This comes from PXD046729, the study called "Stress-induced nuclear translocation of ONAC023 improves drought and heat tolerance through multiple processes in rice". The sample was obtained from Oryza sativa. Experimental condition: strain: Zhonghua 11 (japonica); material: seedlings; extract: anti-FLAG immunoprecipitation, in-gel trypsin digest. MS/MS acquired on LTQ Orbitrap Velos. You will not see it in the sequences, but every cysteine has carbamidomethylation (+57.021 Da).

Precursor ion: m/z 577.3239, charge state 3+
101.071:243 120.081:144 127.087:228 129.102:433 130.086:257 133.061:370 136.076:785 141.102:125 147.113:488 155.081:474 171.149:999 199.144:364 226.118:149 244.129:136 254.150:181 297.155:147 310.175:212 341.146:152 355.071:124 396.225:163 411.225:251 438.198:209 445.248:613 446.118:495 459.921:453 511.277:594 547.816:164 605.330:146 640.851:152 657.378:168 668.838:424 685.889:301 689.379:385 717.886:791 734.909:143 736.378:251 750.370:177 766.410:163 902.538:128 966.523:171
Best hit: VVPGPADKPM[Oxidation]IVVTYK (99%)
Formula: C80H132N18O22S
Theoretical neutral mass: 1728.9484 Da
Order taken from the database: P9-V13
Fragment matches: 147.113 (y1); 310.175 (y2); 411.225 (y3); 966.523 (y8); 547.816 (y9 2+); 605.330 (y10 2+); 640.851 (y11 2+); 689.379 (y12 2+); 717.886 (y13 2+); 766.410 (y14 2+); 511.277 (y14 3+); 199.144 (b2); 129.102 (y1-H2O); 130.086 (y1-NH3); 902.538 (y8-CH4SO); 657.378 (y12-CH4SO 2+); 685.889 (y13-CH4SO 2+); 171.149 (a2); 127.087 (internal PG-CO); 155.081 (internal PG); 226.118 (internal GPA); 244.129 (internal DK); 254.150 (internal VPG); 341.146 (internal GPAD); 438.198 (internal PGPAD); 136.076 (imm Y)